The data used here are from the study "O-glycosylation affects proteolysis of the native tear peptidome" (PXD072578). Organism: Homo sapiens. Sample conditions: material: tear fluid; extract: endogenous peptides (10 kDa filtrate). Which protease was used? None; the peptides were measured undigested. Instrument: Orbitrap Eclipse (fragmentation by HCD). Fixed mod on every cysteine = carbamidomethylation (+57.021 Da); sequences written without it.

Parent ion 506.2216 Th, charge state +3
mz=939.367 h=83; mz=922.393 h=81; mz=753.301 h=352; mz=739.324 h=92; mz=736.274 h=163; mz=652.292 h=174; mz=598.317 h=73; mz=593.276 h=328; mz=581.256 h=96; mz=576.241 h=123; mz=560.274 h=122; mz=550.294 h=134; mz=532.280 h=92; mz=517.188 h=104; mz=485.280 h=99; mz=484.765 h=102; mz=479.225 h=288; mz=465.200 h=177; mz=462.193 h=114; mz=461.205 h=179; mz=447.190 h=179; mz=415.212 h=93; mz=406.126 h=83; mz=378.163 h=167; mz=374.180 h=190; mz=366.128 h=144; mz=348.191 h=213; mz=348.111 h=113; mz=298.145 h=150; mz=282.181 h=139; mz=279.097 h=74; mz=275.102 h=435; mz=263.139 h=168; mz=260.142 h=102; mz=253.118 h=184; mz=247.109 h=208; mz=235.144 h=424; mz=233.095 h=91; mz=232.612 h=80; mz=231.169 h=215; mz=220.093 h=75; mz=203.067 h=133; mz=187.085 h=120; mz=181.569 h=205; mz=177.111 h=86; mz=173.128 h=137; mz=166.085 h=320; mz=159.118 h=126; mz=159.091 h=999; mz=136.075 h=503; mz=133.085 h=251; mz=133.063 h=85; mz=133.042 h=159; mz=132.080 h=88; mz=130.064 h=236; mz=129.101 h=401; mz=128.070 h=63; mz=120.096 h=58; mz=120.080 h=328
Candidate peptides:
1) VYDSIWCNMKSN: 99%
Mods: only the fixed ones
Chemical formula: C65H97N17O21S2
Monoisotopic mass: 1515.6486 Da
Precursor error: -3.7 ppm
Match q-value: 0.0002
Protein: Mammaglobin-B (SCGB2A1, O75556)
Organism: Homo sapiens
Observed mass: 1515.643 Da
Residues the ladder does not order: V1-Y2
Explained peaks: 133.063 = y1; 220.093 = y2; 348.191 = y3; 479.225 = y4; 593.276 = y5; 753.301 = y6; 939.367 = y7; 263.139 = b2; 378.163 = b3; 465.200 = b4; 203.067 = y2-NH3; 166.085 = y3-NH3++; 462.193 = y4-NH3; 576.241 = y5-NH3; 736.274 = y6-NH3; 447.190 = b4-H2O; 560.274 = b5-H2O; 235.144 = a2; 260.142 = int(MK); 279.097 = int(YD); 366.128 = int(YDS); 133.042 = C(cam) immonium; 136.075 = Y immonium; 159.091 = W immonium